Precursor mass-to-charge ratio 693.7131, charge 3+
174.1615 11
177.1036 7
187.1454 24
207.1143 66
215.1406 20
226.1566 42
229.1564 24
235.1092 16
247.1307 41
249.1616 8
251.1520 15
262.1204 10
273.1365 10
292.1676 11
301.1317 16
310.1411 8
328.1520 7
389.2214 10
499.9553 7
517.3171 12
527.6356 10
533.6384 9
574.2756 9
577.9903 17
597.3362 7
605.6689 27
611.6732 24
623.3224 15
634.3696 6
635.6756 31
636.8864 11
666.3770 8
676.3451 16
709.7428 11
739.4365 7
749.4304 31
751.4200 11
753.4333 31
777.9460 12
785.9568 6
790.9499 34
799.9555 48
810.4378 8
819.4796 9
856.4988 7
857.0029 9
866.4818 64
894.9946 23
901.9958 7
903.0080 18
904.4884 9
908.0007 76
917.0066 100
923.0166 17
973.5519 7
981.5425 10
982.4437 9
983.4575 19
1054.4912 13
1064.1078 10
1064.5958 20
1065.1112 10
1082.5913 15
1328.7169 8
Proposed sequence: SFPKYKPSSLRTLPETLD - fairly confident
Elemental formula: C95H151N23O29; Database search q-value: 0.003; Protein's organism: Homo sapiens; Precursor neutral mass: 2078.117 Da; Order not shown by the fragments: S1-F2, P3-K4, P7-L13, P14-E15
Annotated peaks: 207.1143 a2+ | 235.1092 b2+ | 247.1307 y2+ | 310.1411 internal-PET-H2O | 328.1520 internal-PET | 389.2214 internal-PKY | 517.3171 internal-PKYK | 574.2756 y5+ | 623.3224 b5+ | 751.4200 b6+ | 753.4333 b13++ | 810.4378 y14++ | 866.4818 b15++ | 908.0007 b16-H2O++ | 917.0066 b16++ | 923.0166 y16++ | 973.5519 b17++ | 1328.7169 y12+

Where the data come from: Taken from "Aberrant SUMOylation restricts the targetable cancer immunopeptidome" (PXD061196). Sample from Homo sapiens. No enzymatic digestion preceded the measurement of these peptides. Instrument used: Q Exactive. Fragmentation used: HCD.